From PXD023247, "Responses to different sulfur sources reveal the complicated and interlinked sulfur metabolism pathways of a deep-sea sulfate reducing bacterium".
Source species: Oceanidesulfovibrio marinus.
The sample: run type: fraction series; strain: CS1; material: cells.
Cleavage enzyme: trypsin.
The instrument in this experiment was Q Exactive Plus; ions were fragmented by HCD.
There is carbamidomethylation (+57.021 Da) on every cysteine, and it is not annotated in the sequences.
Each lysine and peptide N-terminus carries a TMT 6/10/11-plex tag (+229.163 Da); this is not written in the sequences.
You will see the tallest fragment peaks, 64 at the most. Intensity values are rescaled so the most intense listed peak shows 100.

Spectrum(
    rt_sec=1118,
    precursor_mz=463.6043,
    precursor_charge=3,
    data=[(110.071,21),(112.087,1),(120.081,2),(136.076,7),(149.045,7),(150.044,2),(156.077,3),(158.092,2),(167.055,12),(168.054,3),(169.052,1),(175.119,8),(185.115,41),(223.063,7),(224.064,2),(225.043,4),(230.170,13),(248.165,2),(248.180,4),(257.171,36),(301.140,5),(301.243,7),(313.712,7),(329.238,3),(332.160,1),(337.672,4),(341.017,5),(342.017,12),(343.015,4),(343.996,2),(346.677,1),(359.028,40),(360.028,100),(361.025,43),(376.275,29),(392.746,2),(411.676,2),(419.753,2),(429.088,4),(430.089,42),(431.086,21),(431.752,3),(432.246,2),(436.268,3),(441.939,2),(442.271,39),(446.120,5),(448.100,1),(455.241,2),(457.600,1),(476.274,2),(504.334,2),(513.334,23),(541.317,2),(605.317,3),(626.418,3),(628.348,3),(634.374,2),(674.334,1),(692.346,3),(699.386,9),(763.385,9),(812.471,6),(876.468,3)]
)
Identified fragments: 376.28 is y1 +K | 513.33 is y2 +H | 257.17 is y2(2+) | 626.42 is y3 +L | 313.71 is y3(2+) | 392.75 is y5(2+) +SA | 329.24 is b1 +V | 476.27 is b2 +M[+15.9949] | 605.32 is b3 +E | 692.35 is b4 +S | 763.39 is b5 +A | 876.47 is b6 +L | 541.32 is b3-64 | 628.35 is b4-64 | 674.33 is b4-18 | 699.39 is b5-64 | 812.47 is b6-64 | 301.24 is a1 | 442.27 is precursor-64(3+) | 457.60 is precursor-18(3+) | 110.07 is immonium H | 230.17 is whole tag
Candidate sequences:
1) VM[+15.9949]ESALHK: high
Mods: oxidation on M2
Monoisotopic mass: 1387.7899 Da
Matched intensity: 35%
Stretches of unproven order: none